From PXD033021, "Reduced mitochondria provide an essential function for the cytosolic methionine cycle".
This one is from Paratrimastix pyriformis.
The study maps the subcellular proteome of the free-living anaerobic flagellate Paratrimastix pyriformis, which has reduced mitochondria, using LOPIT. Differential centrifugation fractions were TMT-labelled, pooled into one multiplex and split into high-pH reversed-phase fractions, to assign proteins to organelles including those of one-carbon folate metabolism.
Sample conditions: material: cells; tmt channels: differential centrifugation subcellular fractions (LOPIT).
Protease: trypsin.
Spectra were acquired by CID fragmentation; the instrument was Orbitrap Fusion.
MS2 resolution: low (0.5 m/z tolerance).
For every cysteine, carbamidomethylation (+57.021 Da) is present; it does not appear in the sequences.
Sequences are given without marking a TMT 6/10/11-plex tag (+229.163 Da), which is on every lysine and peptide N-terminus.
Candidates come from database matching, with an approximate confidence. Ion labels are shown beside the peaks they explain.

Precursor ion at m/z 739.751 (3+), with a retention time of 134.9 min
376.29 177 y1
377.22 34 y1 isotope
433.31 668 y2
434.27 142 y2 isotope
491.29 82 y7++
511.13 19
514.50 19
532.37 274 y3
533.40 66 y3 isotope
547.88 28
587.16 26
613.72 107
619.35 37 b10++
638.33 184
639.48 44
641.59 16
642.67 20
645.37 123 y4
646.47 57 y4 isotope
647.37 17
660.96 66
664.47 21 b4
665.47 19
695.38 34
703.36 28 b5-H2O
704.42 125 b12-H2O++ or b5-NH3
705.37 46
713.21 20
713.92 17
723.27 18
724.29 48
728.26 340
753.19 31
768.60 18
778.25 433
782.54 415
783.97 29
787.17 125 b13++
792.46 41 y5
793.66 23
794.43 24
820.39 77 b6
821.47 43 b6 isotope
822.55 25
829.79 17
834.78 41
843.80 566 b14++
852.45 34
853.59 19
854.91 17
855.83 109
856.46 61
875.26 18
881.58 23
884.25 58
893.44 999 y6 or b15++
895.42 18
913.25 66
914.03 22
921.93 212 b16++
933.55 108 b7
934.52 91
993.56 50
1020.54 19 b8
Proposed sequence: LGTYGVISGCSTFLVGK
Est. probability: 99%
Modified residues: only the fixed ones; Chemical formula: C95[13C]8H167N21[15N]2O28S; Share of listed intensity explained: 60%; Bond coverage: 10 of 16; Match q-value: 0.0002; Protein match: Nitroreductase family protein (PAPYR_36, A0ABQ8UZ55); Protein positions: 141-157; Protein's organism: Paratrimastix pyriformis